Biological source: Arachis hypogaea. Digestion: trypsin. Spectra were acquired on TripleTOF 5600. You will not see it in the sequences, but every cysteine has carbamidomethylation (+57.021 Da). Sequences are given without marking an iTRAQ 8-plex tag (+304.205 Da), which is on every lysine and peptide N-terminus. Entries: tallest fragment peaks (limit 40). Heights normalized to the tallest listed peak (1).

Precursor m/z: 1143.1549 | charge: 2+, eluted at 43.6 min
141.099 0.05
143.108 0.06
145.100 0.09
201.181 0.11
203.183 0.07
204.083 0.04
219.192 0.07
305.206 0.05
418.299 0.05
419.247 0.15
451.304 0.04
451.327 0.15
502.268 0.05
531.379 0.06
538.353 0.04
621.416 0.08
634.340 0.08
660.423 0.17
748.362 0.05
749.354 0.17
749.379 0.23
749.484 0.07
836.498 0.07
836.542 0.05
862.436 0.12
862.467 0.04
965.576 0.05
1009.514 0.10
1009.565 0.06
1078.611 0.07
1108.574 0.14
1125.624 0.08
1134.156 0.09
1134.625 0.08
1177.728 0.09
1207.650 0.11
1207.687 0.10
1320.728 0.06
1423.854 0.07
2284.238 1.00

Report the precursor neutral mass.
Using (m/z − 1.00728) × 2, the mass is 2284.295 Da.

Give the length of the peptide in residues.
The peptide is 16 residues long.

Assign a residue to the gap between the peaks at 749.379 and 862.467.
The residue matching the gap of 113.088 is leucine or isoleucine (L/I), residue mass 113.084.

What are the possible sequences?
NTNDIFVVLESGAAVK
ID confidence: 99%

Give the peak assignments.
451.327 is y_1; 621.416 is y_3; 749.484 is y_5; 836.498 is y_6; 965.576 is y_7; 1177.728 is y_9; 1423.854 is y_11; 634.340 is b_3; 749.379 is b_4; 862.467 is b_5; 1009.514 is b_6; 1108.574 is b_7; 1207.650 is b_8; 1320.728 is b_9; 1134.156 is prec-H2O 2+; 1134.625 is prec-NH3 2+

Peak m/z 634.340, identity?
m/z 634.340: b_3, the first 3 residues (NTN), charge 1+.

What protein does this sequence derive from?
Isomerase (Ahy_B06g079995, A0A444YGX7), residues 242 to 257; number of other genes with the same peptide: 1.

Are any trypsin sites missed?
No site was missed.

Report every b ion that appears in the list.
b3, b4, b5, b6, b7, b8 and b9.